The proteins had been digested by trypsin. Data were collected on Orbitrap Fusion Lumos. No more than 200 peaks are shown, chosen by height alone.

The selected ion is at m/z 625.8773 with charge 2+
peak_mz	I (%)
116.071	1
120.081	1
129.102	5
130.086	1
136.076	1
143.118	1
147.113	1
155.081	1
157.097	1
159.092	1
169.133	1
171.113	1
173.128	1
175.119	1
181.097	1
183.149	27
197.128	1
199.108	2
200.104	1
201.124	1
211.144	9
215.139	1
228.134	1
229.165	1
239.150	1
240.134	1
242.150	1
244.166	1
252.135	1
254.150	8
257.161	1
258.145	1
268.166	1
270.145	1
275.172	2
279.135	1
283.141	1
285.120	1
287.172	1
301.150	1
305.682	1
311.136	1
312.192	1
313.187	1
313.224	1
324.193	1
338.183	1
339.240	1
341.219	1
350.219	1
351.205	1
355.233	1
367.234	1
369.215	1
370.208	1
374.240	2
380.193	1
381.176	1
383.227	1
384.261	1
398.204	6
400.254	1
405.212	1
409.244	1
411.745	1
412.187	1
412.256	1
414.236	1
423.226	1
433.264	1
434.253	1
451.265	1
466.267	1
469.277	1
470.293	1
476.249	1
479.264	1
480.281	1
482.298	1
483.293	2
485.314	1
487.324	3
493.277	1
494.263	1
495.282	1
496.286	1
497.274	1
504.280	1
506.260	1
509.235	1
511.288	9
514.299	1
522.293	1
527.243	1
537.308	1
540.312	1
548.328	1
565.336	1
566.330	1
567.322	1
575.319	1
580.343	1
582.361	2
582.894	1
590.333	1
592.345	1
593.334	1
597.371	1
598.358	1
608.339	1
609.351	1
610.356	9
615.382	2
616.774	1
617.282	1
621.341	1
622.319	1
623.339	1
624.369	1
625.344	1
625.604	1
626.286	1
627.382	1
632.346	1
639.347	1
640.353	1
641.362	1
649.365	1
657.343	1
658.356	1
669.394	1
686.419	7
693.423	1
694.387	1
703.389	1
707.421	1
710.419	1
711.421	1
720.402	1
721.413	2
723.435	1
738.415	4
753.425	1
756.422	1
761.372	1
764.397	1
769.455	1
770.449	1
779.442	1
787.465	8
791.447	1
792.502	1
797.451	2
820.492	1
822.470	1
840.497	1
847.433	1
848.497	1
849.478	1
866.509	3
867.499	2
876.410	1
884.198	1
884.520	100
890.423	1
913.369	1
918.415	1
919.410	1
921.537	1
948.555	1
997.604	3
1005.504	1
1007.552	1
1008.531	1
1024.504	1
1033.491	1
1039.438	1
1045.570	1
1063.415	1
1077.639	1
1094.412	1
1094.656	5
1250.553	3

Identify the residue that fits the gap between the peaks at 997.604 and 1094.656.
The gap comes to 97.052. The residue that fits is proline (P), residue mass 97.053.

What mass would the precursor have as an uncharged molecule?
Take the m/z, subtract 1.00728, multiply what remains by 2, and you get 1249.740 Da.

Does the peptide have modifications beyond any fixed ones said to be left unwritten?
None.

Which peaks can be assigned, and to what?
{"147.113": "y1", "275.172": "y2", "374.240": "y3", "487.324": "y4", "615.382": "y5", "686.419": "y6", "787.465": "y7", "884.520": "y8", "997.604": "y9", "1094.656": "y10", "597.371": "y11^2", "157.097": "b2", "254.150": "b3", "367.234": "b4", "565.336": "b6", "130.086": "y1-17", "257.161": "y2-18", "258.145": "y2-17", "470.293": "y4-17", "598.358": "y5-17", "669.394": "y6-17", "769.455": "y7-18", "866.509": "y8-18", "867.499": "y8-17", "434.253": "y8-17^2", "1077.639": "y10-17", "129.102": "a2", "339.240": "a4", "169.133": "VP-28 internal", "171.113": "PT-28 internal", "181.097": "PT-18 internal", "183.149": "PI-28 internal", "197.128": "VP internal", "199.108": "PT internal", "200.104": "AQ internal", "211.144": "PI internal", "228.134": "VQ internal", "242.150": "QL internal", "252.135": "PTA-18 internal", "270.145": "PTA internal", "283.141": "TAQ-18 internal", "301.150": "TAQ internal", "312.192": "IPT internal", "313.187": "AQL internal", "341.219": "QLV internal", "383.227": "IPTA internal", "398.204": "PTAQ internal", "409.244": "PIPT internal", "412.256": "AQLV internal", "414.236": "TAQL internal", "469.277": "QLVQ internal", "480.281": "PIPTA internal", "511.288": "PTAQL internal", "608.339": "PIPTAQ internal", "610.356": "PTAQLV internal"}

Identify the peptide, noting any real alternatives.
GVPIPTAQLVQK [firm]

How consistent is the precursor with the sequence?
That is an error of +0.5 ppm, since the calculated m/z is 625.8770.

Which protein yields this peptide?
Proteasome subunit alpha type (g.9055, A0A1B6GZ99, Cuerna arida), residues 102 to 113.

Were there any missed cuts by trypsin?
No, none.

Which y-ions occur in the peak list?
y1, y2, y3, y4, y5, y6, y7, y8, y9, y10 and y11.